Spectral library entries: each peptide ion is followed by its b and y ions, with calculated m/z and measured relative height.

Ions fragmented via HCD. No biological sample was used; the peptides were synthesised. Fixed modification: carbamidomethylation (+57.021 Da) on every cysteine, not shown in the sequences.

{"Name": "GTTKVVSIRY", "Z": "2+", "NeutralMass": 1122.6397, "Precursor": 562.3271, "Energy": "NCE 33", "peakList": {"159.076": [53, "b2"], "182.081": [83, "y1"], "260.124": [6, "b3"], "338.182": [28, "y2"], "388.219": [32, "b4"], "432.769": [140, "y7++"], "451.266": [69, "y3"], "471.790": [85, "b9++"], "483.293": [91, "y8++"], "487.287": [190, "b5"], "533.816": [33, "y9++"], "538.298": [318, "y4"], "586.356": [32, "b6"], "637.367": [929, "y5"], "673.388": [12, "b7"], "736.435": [1000, "y6"], "786.472": [6, "b8"], "864.530": [220, "y7"], "965.578": [98, "y8"]}}

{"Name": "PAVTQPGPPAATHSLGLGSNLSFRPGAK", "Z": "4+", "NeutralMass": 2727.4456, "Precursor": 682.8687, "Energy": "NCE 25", "peakList": {"147.113": [22, "y1"], "169.097": [226, "b2"], "268.166": [213, "b3"], "275.171": [6, "y3"], "338.200": [4, "y6++"], "369.213": [96, "b4"], "372.224": [40, "y4"], "381.716": [13, "y7++"], "438.259": [22, "y8++"], "495.280": [25, "y9++"], "497.272": [290, "b5"], "528.325": [14, "y5"], "538.796": [16, "y10++"], "547.634": [40, "y16+++"], "567.307": [23, "y11++"], "581.316": [9, "y17+++"], "594.325": [16, "b6"], "604.995": [10, "y18+++"], "623.849": [13, "y12++"], "651.346": [67, "b7"], "652.359": [89, "y13++"], "656.836": [25, "b14++"], "661.025": [21, "y20+++"], "675.394": [50, "y6"], "693.376": [406, "y21+++"], "708.902": [38, "y14++"], "712.383": [96, "y22+++"], "713.378": [54, "b15++"], "741.889": [20, "b16++"], "744.734": [1000, "y23+++"], "752.418": [92, "y15++"], "762.426": [146, "y7"], "786.417": [19, "b24+++"], "787.421": [26, "y24+++"], "798.431": [15, "b17++"], "820.947": [43, "y16++"], "821.103": [10, "y25+++"], "826.941": [16, "b18++"], "854.126": [10, "y26+++"], "861.454": [33, "b27+++"], "870.457": [18, "b19++"], "871.471": [36, "y17++"], "875.510": [33, "y8"], "906.989": [37, "y18++"], "916.489": [7, "b10"], "927.479": [41, "b20++"], "942.508": [27, "y19++"], "987.526": [17, "b11"], "989.553": [12, "y9"], "991.034": [147, "y20++"], "1039.561": [60, "y21++"], "1068.071": [54, "y22++"], "1088.573": [11, "b12"], "1116.598": [182, "y23++"], "1133.606": [28, "y11"], "1303.712": [13, "y13"]}}

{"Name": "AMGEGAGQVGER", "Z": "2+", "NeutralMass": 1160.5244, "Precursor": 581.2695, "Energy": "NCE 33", "peakList": {"175.119": [103, "y1"], "203.085": [302, "b2"], "260.106": [205, "b3"], "304.162": [21, "y2"], "323.169": [8, "y6++"], "358.688": [4, "y7++"], "361.183": [243, "y3"], "387.199": [25, "y8++"], "389.149": [49, "b4"], "446.170": [16, "b5"], "451.720": [11, "y9++"], "460.251": [175, "y4"], "480.231": [42, "y10++"], "517.208": [10, "b6"], "545.751": [65, "y11++"], "588.310": [68, "y5"], "645.331": [617, "y6"], "702.288": [8, "b8"], "716.369": [201, "y7"], "773.390": [875, "y8"], "902.433": [142, "y9"], "959.454": [1000, "y10"], "987.420": [4, "b11"], "1090.495": [18, "y11"]}}

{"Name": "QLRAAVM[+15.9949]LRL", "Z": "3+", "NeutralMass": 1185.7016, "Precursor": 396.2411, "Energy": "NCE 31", "peakList": {"132.102": [153, "y1"], "288.203": [741, "y2"], "401.287": [999, "y3"], "473.287": [137, "y8++"], "540.325": [478, "b5"], "548.323": [1000, "y4"], "639.394": [162, "b6"], "647.391": [179, "y5"]}}

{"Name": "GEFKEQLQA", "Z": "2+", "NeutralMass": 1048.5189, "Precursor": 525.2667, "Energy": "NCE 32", "peakList": {"187.071": [760, "b2"], "218.114": [417, "y2"], "331.198": [64, "y3"], "334.140": [102, "b3"], "360.172": [175, "b6++"], "416.714": [126, "b7++"], "432.235": [8, "y7++"], "459.256": [21, "y4"], "462.235": [82, "b4"], "480.743": [16, "b8++"], "588.299": [9, "y5"], "591.277": [176, "b5"], "716.394": [121, "y6"], "719.336": [1000, "b6"], "832.420": [550, "b7"], "863.462": [195, "y7"], "960.479": [14, "b8"]}}

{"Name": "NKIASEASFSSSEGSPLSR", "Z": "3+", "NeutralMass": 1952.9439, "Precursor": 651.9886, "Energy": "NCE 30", "peakList": {"175.119": [109, "y1"], "236.648": [100, "y4++"], "243.145": [139, "b2"], "262.151": [80, "y2"], "280.164": [32, "y5++"], "356.229": [132, "b3"], "357.693": [40, "b7++"], "375.235": [39, "y3"], "401.209": [69, "b8++"], "416.712": [46, "y8++"], "427.266": [144, "b4"], "460.228": [19, "y9++"], "472.288": [462, "y4"], "474.743": [23, "b9++"], "514.298": [54, "b5"], "518.259": [65, "b10++"], "559.320": [193, "y5"], "577.278": [63, "y11++"], "616.341": [1000, "y6"], "643.341": [229, "b6"], "714.378": [146, "b7"], "745.384": [412, "y7"], "801.410": [266, "b8"], "832.416": [395, "y8"], "856.410": [43, "y17++"], "890.423": [253, "b18++"], "919.448": [309, "y9"], "920.458": [156, "y18++"], "948.479": [140, "b9"], "1006.480": [266, "y10"], "1035.510": [56, "b10"], "1153.548": [30, "y11"]}}